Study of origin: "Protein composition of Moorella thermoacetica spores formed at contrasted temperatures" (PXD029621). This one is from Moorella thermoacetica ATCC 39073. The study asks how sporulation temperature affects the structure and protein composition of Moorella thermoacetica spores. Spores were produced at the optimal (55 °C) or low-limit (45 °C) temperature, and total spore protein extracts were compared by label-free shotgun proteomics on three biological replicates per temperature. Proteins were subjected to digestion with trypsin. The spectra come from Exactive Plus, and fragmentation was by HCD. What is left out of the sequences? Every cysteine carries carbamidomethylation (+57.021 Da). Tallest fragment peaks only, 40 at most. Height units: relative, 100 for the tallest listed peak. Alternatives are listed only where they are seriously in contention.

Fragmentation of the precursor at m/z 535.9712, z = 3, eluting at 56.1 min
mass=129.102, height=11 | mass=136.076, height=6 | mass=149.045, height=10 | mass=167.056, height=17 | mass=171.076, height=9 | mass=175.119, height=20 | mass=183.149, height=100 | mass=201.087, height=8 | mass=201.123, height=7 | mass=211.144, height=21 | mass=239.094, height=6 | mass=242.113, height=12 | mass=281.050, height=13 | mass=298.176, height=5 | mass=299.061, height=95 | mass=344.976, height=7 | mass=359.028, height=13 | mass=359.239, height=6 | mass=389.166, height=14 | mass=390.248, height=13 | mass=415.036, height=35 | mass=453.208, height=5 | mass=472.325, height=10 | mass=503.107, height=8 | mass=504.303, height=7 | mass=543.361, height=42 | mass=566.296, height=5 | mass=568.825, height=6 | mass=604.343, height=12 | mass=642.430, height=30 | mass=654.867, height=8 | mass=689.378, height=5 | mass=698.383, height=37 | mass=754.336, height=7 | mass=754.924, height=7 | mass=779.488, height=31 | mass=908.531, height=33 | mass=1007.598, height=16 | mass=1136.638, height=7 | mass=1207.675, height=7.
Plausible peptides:
* PISTAEVEHVALLAR, 99%
Modified residues: none | Elemental formula: C71H120N20O22 | Calculated monoisotopic mass: 1604.8886 Da | Mass error: +2.0 ppm | Bonds covered: 13 of 14 | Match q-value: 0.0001 | Order not shown by the fragments: L13-A14
Identified fragments:
y1: 175.12
a2: 183.15
AE internal: 201.09
IS internal: 201.12
b2: 211.14
b3: 298.18
y3: 359.24
STAE internal: 389.17
y7 2+: 390.25
y4: 472.33
y9 2+: 504.30
y5: 543.36
y10 2+: 568.83
y11 2+: 604.34
y6: 642.43
y12 2+: 654.87
y13-H2O 2+: 689.38
y14 2+: 754.92
y7: 779.49
y8: 908.53
y9: 1007.60
y10: 1136.64
y11: 1207.68